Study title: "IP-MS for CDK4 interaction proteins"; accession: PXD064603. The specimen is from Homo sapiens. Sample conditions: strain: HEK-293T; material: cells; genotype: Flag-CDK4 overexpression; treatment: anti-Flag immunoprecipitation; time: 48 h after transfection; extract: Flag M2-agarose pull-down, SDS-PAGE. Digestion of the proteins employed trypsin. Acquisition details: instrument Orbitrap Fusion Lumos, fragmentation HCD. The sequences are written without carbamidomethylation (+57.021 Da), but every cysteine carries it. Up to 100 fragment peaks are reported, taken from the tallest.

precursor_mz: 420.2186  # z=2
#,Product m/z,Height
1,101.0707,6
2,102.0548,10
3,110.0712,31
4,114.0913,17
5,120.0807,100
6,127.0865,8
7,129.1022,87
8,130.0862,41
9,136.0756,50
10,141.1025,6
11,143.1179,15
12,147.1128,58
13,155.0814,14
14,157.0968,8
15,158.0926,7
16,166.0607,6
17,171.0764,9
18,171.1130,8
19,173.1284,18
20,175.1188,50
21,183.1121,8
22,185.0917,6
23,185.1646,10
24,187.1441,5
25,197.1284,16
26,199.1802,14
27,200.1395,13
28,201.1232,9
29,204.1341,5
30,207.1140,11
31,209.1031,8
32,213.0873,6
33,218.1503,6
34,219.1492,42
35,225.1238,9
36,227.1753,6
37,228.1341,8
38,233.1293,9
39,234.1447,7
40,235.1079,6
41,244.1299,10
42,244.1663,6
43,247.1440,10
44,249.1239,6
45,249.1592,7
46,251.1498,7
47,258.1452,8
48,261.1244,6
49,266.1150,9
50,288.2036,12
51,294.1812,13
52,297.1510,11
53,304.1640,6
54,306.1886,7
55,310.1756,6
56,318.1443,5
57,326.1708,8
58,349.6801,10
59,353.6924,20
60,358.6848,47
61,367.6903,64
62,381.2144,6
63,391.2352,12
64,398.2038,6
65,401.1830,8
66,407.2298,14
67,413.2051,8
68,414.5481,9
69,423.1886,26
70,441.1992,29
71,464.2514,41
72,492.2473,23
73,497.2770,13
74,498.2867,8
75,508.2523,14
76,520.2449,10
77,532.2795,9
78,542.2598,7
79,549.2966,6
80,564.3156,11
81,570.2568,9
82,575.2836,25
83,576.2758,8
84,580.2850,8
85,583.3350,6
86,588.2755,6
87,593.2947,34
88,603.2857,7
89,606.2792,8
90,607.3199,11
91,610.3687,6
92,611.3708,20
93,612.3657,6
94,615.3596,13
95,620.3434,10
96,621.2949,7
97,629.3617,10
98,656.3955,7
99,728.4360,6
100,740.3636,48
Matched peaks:
- Imm-E, 102.0548
- Imm-F, 120.0807
- y(1)-H2O, 129.1022
- y(1)-NH3, 130.0862
- Imm-Y, 136.0756
- y(1), 147.1128
- a(2), 219.1492
- b(2), 247.1440
- y(5)^2+, 297.1510
- y(2), 310.1756
- int(GPY), 318.1443
- y(3), 407.2298
- y(4), 464.2514
- y(5)-H2O, 575.2836
- y(5), 593.2947
- y(6), 740.3636
Candidates:
1) VFEGPYK, 99%
Modified residues: none
Molecular formula: C41H58N8O11
Mass error: +0.2 ppm
Backbone bonds with an ion: 6 of 6
Taxon: Homo sapiens
Residues the ladder does not order: none